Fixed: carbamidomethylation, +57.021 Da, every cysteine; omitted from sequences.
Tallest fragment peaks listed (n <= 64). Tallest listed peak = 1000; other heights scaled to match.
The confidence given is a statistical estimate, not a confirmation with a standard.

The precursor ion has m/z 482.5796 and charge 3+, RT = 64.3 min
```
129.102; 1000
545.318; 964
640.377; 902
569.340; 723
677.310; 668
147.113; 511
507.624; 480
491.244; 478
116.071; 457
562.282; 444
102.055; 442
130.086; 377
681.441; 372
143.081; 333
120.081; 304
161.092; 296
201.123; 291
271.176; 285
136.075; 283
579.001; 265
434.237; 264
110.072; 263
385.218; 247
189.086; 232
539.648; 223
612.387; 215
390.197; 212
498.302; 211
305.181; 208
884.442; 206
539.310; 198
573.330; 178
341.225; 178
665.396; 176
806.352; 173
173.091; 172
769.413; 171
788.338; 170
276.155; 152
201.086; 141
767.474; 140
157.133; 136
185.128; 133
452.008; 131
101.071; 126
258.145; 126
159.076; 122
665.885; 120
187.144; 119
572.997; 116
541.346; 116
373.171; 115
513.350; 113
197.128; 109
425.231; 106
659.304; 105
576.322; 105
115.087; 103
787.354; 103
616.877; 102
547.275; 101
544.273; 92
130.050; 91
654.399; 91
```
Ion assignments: 147.11 y1, 276.16 y2, 390.20 y3, 491.24 y4, 562.28 y5, 677.31 y6, 806.35 y7, 385.22 b3, 498.30 b4, 569.34 b5, 640.38 b6, 769.41 b7, 884.44 b8, 129.10 y1-H2O, 130.09 y1-NH3, 258.15 y2-H2O, 373.17 y3-NH3, 544.27 y5-H2O, 659.30 y6-H2O, 788.34 y7-H2O, 201.12 a2, 541.35 a5, 102.06 E immonium
Top hit: DLRLAAEDATNEK (0.99)
Molecular formula: C59H100N18O24 | Calculated monoisotopic mass: 1444.7158 Da | Mass error: +0.8 ppm | Cleavages seen: 10 of 12 | Source protein: Neurofilament light polypeptide (NEFL, P07196) | Residues: 145-157 | Species: Homo sapiens | Neutral mass: 1444.717 Da | Residues whose order the peaks leave open: D1-R3

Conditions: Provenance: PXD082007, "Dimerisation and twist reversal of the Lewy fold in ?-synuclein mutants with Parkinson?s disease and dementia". Organism(s): Homo sapiens. The protein sample was treated with trypsin for digestion. The fragmentation method was HCD.